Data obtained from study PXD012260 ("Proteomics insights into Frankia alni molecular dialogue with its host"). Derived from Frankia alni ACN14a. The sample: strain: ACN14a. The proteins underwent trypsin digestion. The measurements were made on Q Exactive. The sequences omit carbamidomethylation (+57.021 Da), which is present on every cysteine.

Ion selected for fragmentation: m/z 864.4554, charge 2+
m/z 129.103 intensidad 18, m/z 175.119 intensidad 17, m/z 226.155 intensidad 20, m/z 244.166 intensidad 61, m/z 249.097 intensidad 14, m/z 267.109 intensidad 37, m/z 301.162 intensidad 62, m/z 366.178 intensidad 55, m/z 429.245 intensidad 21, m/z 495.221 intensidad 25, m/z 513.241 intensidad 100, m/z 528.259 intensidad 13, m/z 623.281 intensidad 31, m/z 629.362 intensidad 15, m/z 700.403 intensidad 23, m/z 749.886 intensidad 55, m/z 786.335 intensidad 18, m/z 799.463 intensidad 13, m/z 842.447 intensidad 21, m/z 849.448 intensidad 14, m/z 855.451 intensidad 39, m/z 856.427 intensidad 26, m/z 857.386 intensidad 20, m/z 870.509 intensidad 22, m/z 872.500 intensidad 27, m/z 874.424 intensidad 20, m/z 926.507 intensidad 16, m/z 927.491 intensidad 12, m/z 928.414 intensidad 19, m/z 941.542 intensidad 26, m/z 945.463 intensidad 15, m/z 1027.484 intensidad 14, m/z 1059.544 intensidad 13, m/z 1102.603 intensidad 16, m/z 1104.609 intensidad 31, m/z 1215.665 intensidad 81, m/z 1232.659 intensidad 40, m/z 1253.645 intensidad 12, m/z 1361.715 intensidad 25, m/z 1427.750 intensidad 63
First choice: SGRPDLTEAQVVVSGGR
Match probability: 90%
Modified residues: none; Formula: C71H122N24O26; Theoretical neutral mass: 1726.8962 Da; Error: +0.0 ppm; Organism: Frankia alni; Precursor neutral mass: 1726.896 Da
What each peak is:
- 175.119: y1 +R
- 872.500: y9
- 1215.665: y12 +LTE
- 1427.750: y14 +PD
- 301.162: b3 +SGR
- 513.241: b5 +PD
- 856.427: b8 +LTE
- 528.259: b10^2+ +AQ
- 1253.645: b12 +VV
- 855.451: parent-H2O^2+